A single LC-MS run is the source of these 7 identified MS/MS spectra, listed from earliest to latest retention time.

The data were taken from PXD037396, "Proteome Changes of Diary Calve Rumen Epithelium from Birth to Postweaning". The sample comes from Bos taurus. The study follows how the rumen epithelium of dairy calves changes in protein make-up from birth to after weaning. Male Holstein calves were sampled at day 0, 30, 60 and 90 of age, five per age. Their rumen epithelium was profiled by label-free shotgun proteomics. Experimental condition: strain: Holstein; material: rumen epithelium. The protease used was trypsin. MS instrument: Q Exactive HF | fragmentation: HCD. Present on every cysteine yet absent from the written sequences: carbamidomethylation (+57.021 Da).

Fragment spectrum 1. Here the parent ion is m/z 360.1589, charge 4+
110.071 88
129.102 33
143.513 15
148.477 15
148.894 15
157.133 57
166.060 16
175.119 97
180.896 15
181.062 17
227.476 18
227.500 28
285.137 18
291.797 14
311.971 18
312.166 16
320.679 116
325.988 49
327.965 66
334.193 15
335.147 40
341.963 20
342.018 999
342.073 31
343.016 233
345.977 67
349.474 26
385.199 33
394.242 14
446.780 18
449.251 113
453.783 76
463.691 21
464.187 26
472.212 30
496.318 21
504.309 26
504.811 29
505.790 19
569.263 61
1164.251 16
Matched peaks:
H immonium: 110.071
y1: 175.119
y4(2+): 285.137
y2: 335.147
y7-H2O(2+): 463.691
y7-NH3(2+): 464.187
y3: 472.212
y4: 569.263
Match: QDLHQSCPHCR - 0.90
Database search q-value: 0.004

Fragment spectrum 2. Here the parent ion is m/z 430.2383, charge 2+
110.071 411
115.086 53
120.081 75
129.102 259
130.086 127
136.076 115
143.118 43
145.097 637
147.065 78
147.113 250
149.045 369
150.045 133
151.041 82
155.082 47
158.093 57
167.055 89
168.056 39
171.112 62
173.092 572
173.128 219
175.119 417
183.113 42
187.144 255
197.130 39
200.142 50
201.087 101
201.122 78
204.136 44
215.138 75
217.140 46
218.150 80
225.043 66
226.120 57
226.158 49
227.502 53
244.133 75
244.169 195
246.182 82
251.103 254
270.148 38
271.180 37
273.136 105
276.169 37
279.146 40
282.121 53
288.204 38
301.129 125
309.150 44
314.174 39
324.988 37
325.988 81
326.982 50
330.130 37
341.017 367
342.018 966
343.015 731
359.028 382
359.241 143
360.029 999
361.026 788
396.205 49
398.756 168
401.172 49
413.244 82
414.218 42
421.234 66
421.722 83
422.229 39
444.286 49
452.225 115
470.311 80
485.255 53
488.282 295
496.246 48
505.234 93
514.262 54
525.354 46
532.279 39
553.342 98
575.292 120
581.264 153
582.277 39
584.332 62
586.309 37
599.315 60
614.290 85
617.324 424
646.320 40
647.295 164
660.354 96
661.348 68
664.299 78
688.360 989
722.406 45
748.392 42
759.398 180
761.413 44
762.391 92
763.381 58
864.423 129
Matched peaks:
H immonium: 110.071
y1-H2O: 129.102
y1-NH3: 130.086
Y immonium: 136.076
y1: 147.113
y2: 246.182
a2: 273.136
b2: 301.129
b3-H2O: 396.205
b3: 414.218
precursor-H2O(2+): 421.234
precursor-NH3(2+): 421.722
b4: 485.255
b5: 614.290
y6: 722.406
Match: HYLAEVK - 0.90; alternatively VAADAVNAK at M+1 - 0.10
The evidence is split between these peptides.
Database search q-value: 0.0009

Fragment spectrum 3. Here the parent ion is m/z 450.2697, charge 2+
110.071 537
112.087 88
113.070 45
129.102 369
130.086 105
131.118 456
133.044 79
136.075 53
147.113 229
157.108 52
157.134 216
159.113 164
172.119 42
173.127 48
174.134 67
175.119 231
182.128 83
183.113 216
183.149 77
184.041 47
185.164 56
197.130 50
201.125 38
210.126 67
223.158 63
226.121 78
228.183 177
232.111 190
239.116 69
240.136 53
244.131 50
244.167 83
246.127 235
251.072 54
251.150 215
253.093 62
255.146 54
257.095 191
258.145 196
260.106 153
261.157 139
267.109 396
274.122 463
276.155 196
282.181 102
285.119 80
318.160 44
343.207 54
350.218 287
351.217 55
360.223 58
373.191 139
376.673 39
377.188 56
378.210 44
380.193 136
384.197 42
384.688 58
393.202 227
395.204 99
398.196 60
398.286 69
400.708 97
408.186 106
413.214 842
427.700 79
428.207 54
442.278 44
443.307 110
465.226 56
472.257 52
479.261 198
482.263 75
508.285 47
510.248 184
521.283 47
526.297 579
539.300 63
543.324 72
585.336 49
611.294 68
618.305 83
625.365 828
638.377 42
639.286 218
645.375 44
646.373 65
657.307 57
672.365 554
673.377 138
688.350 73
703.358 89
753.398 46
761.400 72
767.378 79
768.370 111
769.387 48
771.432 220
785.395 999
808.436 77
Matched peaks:
R-NH3 immonium: 112.087
y1-H2O: 157.108
y1: 175.119
y2-NH3: 255.146
y3: 343.207
y4: 472.257
y5: 585.336
y6: 672.365
y7: 771.432
Match: KVSLEAPR - 0.90
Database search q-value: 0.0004
Probable second peptide in the scan: LCVLHEK, 2+, precursor 449.74. Ions: y1 147.113, b2 274.122, y2 276.155, b3 373.191, y3 413.214, y4 526.297, y5 625.365, y6 785.395

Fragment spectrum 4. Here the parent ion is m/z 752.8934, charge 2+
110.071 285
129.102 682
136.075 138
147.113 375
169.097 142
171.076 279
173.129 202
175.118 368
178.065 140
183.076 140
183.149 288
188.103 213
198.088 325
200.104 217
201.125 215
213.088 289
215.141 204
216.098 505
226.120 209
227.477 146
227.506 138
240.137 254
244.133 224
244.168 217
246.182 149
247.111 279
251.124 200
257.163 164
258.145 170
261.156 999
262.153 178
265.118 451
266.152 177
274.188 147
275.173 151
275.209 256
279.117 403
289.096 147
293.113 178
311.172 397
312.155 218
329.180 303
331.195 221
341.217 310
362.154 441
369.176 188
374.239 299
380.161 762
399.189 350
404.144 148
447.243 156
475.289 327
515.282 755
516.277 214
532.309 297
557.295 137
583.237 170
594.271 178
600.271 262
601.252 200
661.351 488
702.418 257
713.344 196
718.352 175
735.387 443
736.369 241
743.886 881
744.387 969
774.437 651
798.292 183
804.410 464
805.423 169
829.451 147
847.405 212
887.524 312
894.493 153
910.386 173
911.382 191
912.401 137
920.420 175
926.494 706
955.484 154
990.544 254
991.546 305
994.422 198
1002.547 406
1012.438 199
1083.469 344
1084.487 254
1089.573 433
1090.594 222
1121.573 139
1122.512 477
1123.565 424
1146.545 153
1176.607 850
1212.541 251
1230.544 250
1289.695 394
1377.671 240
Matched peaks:
y1-H2O: 129.102
y1: 147.113
a2: 188.103
b2-H2O: 198.088
b2: 216.098
y2: 275.209
b3-H2O: 311.172
b3-NH3: 312.155
b3: 329.180
b4-NH3: 399.189
y4-NH3: 515.282
y4: 532.309
b6-NH3: 601.252
y5: 661.351
b7-H2O: 713.344
precursor-H2O(2+): 743.886
precursor-NH3(2+): 744.387
y6: 774.437
y7: 887.524
b9-H2O: 955.484
y8: 1002.547
y9: 1089.573
y10: 1176.607
y11: 1289.695
Match: QSLSSDIIEEQKK - 0.99
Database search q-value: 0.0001

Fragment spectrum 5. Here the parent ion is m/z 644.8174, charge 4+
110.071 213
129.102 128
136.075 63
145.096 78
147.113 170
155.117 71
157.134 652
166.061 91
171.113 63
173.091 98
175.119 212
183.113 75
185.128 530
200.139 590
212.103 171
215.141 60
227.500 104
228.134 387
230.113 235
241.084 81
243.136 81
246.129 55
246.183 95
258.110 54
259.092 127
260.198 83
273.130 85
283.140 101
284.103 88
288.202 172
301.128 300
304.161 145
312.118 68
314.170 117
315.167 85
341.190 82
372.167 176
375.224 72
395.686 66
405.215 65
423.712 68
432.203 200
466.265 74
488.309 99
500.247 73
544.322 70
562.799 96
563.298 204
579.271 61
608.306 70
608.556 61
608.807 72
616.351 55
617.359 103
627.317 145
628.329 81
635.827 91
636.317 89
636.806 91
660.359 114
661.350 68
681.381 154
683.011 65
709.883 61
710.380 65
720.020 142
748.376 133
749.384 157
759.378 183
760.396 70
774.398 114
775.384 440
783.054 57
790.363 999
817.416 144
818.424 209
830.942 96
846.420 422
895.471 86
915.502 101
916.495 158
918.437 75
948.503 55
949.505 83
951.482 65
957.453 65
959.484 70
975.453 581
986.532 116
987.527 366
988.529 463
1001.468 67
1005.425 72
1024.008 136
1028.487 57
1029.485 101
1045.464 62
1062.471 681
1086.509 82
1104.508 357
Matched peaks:
H immonium: 110.071
y1: 175.119
b3-H2O: 212.103
b3: 230.113
b4-H2O: 283.140
y5(2+): 341.190
y7(2+): 466.265
y4: 544.322
y5: 681.381
y16(3+): 683.011
y11(2+): 709.883
y11(2+) M+1: 710.380
y18(3+): 759.378
y12(2+): 774.398
y19(3+): 783.054
y6: 818.424
y13(2+): 830.942
y14(2+): 895.471
y15(2+): 959.484
y16(2+): 1024.008
b10: 1029.485
Match: GATATQEQELEKTEEIHHQLQR - 0.90
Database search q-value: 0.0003

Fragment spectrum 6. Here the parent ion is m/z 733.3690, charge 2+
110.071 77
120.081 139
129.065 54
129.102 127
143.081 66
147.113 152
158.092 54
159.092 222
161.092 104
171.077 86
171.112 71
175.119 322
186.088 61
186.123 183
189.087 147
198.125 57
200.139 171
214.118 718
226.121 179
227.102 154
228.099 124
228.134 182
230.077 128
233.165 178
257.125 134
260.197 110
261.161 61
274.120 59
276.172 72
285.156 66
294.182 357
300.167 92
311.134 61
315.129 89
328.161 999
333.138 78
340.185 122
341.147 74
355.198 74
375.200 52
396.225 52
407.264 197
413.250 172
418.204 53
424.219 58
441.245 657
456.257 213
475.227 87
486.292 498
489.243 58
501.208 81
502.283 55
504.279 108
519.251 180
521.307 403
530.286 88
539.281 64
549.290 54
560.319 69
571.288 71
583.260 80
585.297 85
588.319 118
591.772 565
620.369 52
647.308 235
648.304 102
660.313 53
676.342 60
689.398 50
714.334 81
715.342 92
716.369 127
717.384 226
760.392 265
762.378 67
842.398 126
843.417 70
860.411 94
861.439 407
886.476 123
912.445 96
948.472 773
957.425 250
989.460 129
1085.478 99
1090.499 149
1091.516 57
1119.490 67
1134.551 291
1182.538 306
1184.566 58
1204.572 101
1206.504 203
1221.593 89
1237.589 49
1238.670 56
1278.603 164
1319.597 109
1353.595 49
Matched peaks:
y1-NH3: 158.092
b2: 171.112
y1: 175.119
y4: 456.257
y10-NH3(2+): 583.260
y5: 585.297
y10(2+): 591.772
y6: 714.334
y7: 842.398
y8: 957.425
y9: 1085.478
b10-NH3: 1090.499
y10: 1182.538
y11-NH3: 1278.603
Match: LGLPQDQEEPSPR - 0.99
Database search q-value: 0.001

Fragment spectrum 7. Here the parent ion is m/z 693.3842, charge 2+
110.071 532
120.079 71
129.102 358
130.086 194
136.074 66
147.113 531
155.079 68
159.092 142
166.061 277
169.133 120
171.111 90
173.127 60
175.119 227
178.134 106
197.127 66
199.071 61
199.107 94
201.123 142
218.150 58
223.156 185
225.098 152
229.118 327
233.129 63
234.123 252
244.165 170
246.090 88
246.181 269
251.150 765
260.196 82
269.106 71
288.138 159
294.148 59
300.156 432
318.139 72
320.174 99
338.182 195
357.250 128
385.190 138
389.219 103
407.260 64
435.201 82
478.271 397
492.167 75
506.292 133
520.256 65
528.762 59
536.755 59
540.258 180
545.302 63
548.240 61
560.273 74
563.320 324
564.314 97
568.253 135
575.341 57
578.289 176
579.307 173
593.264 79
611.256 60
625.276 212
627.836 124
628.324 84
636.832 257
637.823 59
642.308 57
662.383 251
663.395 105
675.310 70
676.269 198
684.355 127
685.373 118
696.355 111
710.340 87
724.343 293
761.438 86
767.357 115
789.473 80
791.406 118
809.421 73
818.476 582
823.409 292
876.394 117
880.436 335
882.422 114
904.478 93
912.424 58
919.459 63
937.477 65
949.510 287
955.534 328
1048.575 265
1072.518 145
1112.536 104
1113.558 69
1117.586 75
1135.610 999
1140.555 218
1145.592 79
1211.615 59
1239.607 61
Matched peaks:
H immonium: 110.071
y1: 175.119
a2: 223.156
b2: 251.150
b3-H2O: 320.174
b3: 338.182
y5: 575.341
y11-H2O(2+): 627.836
y11-NH3(2+): 628.324
y11(2+): 636.832
y7: 789.473
b8-H2O: 880.436
y8: 949.510
y9: 1048.575
y10-H2O: 1117.586
y10: 1135.610
Match: LHSVCTLSTVLR - 0.99
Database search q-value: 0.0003